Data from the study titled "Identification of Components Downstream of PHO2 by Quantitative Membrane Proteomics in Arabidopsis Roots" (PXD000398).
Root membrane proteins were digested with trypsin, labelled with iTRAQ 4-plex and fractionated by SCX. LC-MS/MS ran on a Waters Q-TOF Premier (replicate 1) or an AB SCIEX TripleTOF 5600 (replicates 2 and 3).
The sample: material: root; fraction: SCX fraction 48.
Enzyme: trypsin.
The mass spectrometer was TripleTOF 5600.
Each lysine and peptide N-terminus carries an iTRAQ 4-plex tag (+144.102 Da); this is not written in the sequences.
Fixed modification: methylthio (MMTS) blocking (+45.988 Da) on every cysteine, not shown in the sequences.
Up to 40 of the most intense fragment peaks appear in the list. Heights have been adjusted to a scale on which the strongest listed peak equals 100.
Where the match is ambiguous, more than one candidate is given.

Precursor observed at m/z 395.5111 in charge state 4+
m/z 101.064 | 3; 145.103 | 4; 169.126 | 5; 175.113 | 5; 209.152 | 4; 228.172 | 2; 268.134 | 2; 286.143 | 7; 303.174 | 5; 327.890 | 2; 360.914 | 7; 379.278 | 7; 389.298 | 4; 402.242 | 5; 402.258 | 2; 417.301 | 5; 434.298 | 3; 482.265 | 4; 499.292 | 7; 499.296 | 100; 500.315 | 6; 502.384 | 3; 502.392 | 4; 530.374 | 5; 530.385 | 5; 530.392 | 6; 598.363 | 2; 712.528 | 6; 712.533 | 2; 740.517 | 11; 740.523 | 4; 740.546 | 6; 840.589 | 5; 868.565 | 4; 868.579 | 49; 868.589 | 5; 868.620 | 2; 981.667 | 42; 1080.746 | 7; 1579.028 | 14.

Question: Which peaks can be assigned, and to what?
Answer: 209.152 b1²⁺ | 303.174 y2 | 402.242 y3 | 417.301 b1 | 482.265 y4-NH3 | 499.296 y4 | 502.392 a2 | 530.392 b2 | 598.363 y5 | 712.528 a4 | 740.523 b4 | 840.589 a5 | 868.589 b5 | 981.667 b6 | 1080.746 b7 | 1579.028 precursor

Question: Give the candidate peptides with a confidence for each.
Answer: KIPLQLVPVQR, firm

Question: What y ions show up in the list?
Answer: y2, y3, y4 and y5.